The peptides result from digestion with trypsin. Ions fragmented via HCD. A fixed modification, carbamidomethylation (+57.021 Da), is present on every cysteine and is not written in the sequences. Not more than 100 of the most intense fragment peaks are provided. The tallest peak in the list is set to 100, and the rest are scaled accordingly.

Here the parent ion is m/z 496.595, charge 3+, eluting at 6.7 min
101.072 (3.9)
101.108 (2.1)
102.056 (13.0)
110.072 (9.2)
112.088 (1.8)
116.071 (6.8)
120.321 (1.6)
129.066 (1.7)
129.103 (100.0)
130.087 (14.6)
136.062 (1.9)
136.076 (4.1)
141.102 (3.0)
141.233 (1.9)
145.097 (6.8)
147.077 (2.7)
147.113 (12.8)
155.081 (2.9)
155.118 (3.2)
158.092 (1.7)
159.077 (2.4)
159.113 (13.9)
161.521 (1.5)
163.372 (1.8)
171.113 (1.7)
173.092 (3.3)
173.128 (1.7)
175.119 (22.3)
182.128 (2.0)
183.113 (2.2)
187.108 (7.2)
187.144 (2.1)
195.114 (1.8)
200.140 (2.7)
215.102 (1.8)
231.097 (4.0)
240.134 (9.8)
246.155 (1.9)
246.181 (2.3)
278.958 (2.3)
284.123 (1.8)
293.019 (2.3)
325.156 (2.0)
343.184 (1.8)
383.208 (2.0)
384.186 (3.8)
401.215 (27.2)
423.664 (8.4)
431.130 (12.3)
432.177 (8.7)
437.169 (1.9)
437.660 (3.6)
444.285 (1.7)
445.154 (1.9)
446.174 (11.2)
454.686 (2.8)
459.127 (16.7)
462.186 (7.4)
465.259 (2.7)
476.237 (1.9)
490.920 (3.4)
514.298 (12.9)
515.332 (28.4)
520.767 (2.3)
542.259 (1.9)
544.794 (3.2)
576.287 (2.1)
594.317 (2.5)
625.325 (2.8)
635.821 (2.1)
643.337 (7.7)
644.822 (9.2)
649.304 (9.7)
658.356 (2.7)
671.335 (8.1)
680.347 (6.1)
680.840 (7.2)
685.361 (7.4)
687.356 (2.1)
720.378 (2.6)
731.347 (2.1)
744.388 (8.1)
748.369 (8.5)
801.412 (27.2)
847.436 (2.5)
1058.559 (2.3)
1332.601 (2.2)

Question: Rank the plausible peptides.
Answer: KATEEKGTELPER
Reliability: 99%

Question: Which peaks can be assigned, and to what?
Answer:
y_1+: 175.119
y_3+: 401.215
y_4+: 514.298
y_5+: 643.337
y_7+: 801.412
y_8++: 465.259
y_9+: 1058.559
y_11++: 644.822
y_12++: 680.347
b_2+: 200.140
b_7+: 744.388
y_1-NH3+: 158.092
y_3-H2O+: 383.208
y_3-NH3+: 384.186
y_5-H2O+: 625.325
y_9-H2O++: 520.767
y_11-H2O++: 635.821
y_12-H2O++: 671.335
b_2-H2O+: 182.128
b_2-NH3+: 183.113
a_1+: 101.108
parent-NH3+++: 490.920
imm(E): 102.056
imm(R-NH3): 112.088